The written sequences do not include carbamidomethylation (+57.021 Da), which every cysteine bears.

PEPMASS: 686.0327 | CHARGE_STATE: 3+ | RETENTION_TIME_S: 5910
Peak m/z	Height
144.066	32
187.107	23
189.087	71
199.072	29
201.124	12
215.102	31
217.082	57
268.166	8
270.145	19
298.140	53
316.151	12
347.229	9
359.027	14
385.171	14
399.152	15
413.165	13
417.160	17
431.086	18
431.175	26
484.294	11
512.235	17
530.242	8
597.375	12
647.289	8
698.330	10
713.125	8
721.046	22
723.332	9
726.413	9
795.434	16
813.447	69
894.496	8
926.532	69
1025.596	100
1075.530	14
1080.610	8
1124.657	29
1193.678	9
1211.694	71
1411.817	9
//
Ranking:
* DTVDVDSLSVVISELHSKL (confidence 0.99)
Mods: none; Matched intensity: 79%; Bonds covered: 14 of 18; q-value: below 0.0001; Protein: proline--tRNA ligase (SMACR_08454, A0A8S8ZHB3); Position in protein: 568-586; Organism: Sordaria macrospora; Residues whose order the peaks leave open: D1-T2, S7-L8, S17-L19
Fragment ions: int SV (187.107), a2 (189.087), b2-H2O (199.072), int TV (201.124), int VD (215.102), b2 (217.082), b3-H2O (298.140), b3 (316.151), y3 (347.229), b4-H2O (413.165), int DVDS (417.160), b4 (431.175), y4 (484.294), b5-H2O (512.235), b5 (530.242), y5 (597.375), y6 (726.413), y7-H2O (795.434), y7 (813.447), y8 (926.532), y9 (1025.596), y10 (1124.657), y11-H2O (1193.678), y11 (1211.694), y13 (1411.817)

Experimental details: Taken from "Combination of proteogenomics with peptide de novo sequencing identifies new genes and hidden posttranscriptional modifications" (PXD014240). Sample species: Sordaria macrospora. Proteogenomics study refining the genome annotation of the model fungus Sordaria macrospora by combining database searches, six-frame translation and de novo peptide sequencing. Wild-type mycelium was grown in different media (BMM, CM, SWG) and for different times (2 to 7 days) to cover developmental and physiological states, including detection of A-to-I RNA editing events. Sample conditions: strain: R19027 (wild type); genotype: wild type; genome: PRJNA391581; material: mycelium; time: 7 days; medium: BMM liquid medium; method: trypsin digestion, pH 8. enzyme=trypsin.